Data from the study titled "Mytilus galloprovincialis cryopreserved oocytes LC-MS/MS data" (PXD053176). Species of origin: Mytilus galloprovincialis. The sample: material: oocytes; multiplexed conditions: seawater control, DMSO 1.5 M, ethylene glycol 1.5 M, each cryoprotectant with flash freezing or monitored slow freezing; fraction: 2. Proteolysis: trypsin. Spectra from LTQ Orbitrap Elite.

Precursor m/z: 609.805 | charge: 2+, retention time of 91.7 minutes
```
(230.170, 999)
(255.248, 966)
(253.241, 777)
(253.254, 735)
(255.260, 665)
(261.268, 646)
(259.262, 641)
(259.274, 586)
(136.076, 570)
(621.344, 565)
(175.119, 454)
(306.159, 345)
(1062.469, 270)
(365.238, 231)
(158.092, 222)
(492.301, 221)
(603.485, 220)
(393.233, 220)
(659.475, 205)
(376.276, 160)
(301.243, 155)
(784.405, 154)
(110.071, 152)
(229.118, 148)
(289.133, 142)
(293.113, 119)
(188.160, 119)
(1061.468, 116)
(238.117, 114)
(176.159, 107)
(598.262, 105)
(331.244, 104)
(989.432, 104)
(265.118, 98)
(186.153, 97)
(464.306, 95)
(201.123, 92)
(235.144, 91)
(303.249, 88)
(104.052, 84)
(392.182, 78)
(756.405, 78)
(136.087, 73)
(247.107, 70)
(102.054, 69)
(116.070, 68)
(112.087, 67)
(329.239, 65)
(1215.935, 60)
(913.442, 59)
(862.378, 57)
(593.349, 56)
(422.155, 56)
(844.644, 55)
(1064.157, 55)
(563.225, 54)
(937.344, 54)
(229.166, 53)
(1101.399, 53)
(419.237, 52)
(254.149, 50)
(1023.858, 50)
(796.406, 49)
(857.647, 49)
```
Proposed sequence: [TMT6plex]-YVEYEMR
Posterior probability: 98%
Other possibilities: none found
Monoisotopic mass: 1217.5953 Da
Backbone bonds with an ion: 6 of 6
From protein: Large subunit ribosomal protein L24 (MGAL_10B044372, A0A8B6G5A6)
Taxon: Mytilus galloprovincialis
Residues whose order the peaks leave open: none
Identified fragments: Imm-E (102.054), Imm-M (104.052), Imm-R-NH3 (112.087), Imm-Y (136.076), y1-NH3+ (158.092), y1+ (175.119), cleaved tag (230.170), y2-NH3+ (289.133), y2+ (306.159), a1+ (365.238), VEY internal (392.182), b1+ (393.233), EYE internal (422.155), a2+ (464.306), b2+ (492.301), a3+ (593.349), y4+ (598.262), b3+ (621.344), b4+ (784.405), b5+ (913.442)